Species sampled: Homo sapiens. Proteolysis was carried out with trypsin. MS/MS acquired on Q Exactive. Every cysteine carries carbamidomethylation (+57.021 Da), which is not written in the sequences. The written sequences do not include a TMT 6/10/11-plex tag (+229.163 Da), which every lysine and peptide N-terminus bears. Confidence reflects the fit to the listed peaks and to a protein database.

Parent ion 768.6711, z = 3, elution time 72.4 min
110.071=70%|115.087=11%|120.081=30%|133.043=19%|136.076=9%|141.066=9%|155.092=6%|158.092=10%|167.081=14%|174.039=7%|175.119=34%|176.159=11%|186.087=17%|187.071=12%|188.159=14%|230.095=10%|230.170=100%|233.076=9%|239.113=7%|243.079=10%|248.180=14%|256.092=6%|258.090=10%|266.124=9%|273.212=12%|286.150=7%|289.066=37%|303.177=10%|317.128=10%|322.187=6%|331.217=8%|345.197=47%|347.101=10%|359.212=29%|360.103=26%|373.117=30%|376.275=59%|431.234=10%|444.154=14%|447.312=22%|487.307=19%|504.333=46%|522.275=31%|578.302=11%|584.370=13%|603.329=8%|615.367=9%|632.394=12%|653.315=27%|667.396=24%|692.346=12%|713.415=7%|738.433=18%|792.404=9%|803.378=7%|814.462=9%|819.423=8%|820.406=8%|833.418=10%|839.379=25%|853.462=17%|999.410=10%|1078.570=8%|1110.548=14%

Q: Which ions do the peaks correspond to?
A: 120.081 [imm. F]; 133.043 [imm. C(cam)]; 136.076 [imm. Y]; 158.092 [y1-NH3]; 175.119 [y1]; 230.170 [whole tag]; 286.150 [y2-NH3]; 303.177 [y2]; 331.217 [a1]; 347.101 [internal-DAC]; 359.212 [b1]; 431.234 [y3]; 522.275 [b2]; 578.302 [y4]; 653.315 [b3]; 692.346 [y5]; 803.378 [y6-NH3]; 820.406 [y6]; 839.379 [b5]; 999.410 [b6]

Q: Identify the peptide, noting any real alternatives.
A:
- EYMDACGEANNQNFQQR - 99%

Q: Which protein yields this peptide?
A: Zinc finger CCHC domain-containing protein 8 (ZCCHC8, Q6NZY4), residues 257 to 273.